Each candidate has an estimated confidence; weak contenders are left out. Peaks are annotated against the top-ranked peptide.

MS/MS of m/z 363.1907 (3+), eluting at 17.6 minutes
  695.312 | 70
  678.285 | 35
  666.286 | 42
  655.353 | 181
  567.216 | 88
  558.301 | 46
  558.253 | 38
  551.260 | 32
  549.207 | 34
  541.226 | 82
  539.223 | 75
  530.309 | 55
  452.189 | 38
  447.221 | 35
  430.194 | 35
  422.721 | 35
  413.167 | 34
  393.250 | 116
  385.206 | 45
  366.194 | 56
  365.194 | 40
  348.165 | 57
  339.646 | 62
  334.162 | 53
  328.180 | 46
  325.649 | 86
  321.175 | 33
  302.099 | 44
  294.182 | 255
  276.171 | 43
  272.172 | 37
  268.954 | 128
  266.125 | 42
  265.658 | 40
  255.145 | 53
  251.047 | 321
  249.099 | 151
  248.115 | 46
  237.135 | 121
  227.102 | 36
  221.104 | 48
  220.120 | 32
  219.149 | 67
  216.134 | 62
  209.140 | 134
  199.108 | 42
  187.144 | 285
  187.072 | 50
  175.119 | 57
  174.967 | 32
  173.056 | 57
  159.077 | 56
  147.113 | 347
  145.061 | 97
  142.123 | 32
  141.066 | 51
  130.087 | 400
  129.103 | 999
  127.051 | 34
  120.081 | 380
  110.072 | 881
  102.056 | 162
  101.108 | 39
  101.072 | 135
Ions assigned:
  147.113 y1
  294.182 y2
  393.250 y3
  530.309 y4
  265.658 y4++
  422.721 y7++
  430.194 b4
  558.253 b5
  695.312 b6
  129.103 y1-H2O
  130.087 y1-NH3
  276.171 y2-H2O
  321.175 y5-NH3++
  385.206 y6-H2O++
  227.102 b2-NH3
  413.167 b4-NH3
  541.226 b5-NH3
  678.285 b6-NH3
  339.646 b6-NH3++
  101.108 a1
  216.134 a2
  145.061 int(DG-CO)
  159.077 int(GE-CO)
  173.056 int(DG)
  187.072 int(GE)
  209.140 int(HV-CO)
  237.135 int(HV)
  266.125 int(QH)
  302.099 int(DGE)
  365.194 int(QHV)
  452.189 int(GEQH)
  101.072 immonium Q
  102.056 immonium E
  110.072 immonium H
  120.081 immonium F
Rank 1: KDGEQHVFK
Estimated confidence: almost certain
Formula: C48H74N14O15 | Monoisotopic mass: 1086.5458 Da | Matched intensity: 69% | Backbone bonds with an ion: 6 of 8 | Protein: Complement factor B (CFB, A0A3Q2IDD2) | Location: 446-454 | Precursor neutral mass: 1086.550 Da

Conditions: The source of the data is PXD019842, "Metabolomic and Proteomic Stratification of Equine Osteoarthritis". Sample: Equus caballus. Conditions of this sample: material: synovial fluid; extract: native (no depletion). The enzyme used for digestion was trypsin. MS used: Q Exactive.